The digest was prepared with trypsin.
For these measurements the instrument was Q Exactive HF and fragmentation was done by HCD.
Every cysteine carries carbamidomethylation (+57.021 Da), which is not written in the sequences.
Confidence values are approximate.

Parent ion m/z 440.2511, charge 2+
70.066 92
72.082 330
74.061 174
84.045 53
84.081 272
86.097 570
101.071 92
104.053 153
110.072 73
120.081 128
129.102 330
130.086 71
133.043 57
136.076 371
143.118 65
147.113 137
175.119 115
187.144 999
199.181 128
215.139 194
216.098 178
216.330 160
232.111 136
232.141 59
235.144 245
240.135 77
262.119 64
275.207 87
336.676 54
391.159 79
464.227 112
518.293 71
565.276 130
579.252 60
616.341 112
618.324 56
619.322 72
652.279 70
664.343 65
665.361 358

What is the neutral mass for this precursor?
878.488 Da, which is the difference m/z − 1.00728 multiplied by 2.

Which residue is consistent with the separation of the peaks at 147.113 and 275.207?
The interval measures 128.094 and matches lysine (K), residue mass 128.095.

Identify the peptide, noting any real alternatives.
TLFNEKK
Probability: 98%

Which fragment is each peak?
187.144,a2
86.097,immonium L/I
665.361,y5
129.102,y1-H2O
84.081,immonium K-NH3
215.139,b2
74.061,a1
147.113,y1
120.081,immonium F
275.207,y2
391.159,internal FNE
130.086,y1-NH3
518.293,y4
262.119,internal FN
84.045,immonium E-H2O

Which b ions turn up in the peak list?
b2.

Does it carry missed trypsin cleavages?
1; cleavage was missed after K6.